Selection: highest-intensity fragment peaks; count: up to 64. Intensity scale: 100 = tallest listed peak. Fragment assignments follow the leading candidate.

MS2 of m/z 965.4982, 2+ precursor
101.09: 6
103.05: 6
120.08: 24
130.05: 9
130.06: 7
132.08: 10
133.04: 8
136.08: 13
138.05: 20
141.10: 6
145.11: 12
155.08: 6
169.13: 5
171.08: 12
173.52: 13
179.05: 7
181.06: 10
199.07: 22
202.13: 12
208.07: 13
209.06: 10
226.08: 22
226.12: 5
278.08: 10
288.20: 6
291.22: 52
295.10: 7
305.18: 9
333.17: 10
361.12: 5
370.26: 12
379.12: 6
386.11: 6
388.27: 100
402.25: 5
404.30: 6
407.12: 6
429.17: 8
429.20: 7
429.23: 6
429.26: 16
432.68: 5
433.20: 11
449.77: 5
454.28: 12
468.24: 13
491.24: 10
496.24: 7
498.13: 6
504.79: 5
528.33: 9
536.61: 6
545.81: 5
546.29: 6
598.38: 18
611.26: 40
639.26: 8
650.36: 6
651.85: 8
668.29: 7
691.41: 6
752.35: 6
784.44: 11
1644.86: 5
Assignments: 388.27: y2; 291.22: y1; 611.26: b4; 120.08: imm F; 468.24: a3; 136.08: imm Y; 202.13: b1; 370.26: y2-H2O; 333.17: b2; 305.18: a2; 651.85: y11-NH3++; 496.24: b3; 668.29: b5; 691.41: y5; 155.08: int GP
Top candidate: [iTRAQ4plex]-GMYDGPVFDLTTTPK[iTRAQ4plex]
Estimated confidence: almost certain
Also possible: nothing close
Formula: C82[13C]6H136N18[15N]2O26S; Theoretical neutral mass: 1928.9797 Da; Precursor error: +1.1 ppm; Bonds covered: 8 of 14; Taxon: Homo sapiens; Measured neutral mass: 1928.982 Da; Residues the ladder does not order: P6-L10

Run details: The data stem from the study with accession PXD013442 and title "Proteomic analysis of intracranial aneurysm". Material from Homo sapiens was analysed. Sample conditions: material: brain vessel tissue; groups in itraq mix: control and three intracranial aneurysm subgroups (pooled). Peptides were produced with trypsin as the protease. Note that the data were acquired on LTQ Orbitrap with HCD fragmentation.